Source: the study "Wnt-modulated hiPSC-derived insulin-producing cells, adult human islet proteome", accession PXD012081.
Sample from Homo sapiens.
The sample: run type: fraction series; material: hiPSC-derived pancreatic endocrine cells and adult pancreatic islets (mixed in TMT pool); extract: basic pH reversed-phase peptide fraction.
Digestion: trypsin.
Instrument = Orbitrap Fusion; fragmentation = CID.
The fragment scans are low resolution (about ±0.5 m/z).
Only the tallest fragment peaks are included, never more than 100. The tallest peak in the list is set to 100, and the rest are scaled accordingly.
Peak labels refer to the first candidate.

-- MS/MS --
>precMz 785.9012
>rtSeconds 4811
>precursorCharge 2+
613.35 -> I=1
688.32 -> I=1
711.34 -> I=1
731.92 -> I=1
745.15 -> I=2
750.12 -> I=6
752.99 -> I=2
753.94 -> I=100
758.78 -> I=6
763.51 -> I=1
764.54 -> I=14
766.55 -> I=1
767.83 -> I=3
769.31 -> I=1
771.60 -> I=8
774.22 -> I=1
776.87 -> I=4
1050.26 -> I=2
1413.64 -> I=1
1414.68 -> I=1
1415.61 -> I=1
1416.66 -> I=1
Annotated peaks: y6-NH3 764.54 | precursor-H2O^2+ 776.87
Match: (tmt)-LGTEC(cam)FLAQM(ox)R
Confidence: 60%
Could also be: nothing close
Measured neutral mass: 1569.788 Da